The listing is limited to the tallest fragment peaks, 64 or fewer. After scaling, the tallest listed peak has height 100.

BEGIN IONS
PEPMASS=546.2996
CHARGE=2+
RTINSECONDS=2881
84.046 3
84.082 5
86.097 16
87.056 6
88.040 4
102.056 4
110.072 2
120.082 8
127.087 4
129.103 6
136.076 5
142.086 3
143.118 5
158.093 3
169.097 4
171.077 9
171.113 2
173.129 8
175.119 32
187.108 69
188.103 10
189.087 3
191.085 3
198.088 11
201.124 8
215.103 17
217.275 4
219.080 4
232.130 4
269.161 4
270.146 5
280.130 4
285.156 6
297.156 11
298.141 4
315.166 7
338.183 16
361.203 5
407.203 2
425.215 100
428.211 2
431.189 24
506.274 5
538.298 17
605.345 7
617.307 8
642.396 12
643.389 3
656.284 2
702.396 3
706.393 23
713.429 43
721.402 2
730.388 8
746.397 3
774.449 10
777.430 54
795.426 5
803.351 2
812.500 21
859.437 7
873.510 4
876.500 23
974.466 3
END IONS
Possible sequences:
#1 NTVATVM[Oxidation]ALR (99%)
Mods: oxidation on M7
Formula: C45H82N14O15S
Theoretical neutral mass: 1090.5805 Da
Share of listed intensity explained: 40%
Source protein: Alanine--tRNA ligase, cytoplasmic (AARS1, P49588)
Precursor neutral mass: 1090.585 Da
Peaks accounted for:
| m/z | ion |
|---|---|
| 777.430 | y7 |
| 713.429 | y7-CH4SO |
| 175.119 | y1 |
| 876.500 | y8 |
| 706.393 | y6 |
| 812.500 | y8-CH4SO |
| 86.097 | imm. L/I |
| 642.396 | y6-CH4SO |
| 198.088 | b2-H2O |
| 297.156 | b3-H2O |
| 188.103 | a2 |
| 605.345 | y5 |
| 315.166 | b3 |
| 87.056 | a1 |
| 506.274 | y4 |
| 298.141 | b3-NH3 |
| 158.093 | y1-NH3 |

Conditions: Derived from Homo sapiens. Sample details: extract: MHC class I immunoprecipitated peptides. Data were acquired on peptides that had not been treated with a protease. These spectra were measured on orbitrap.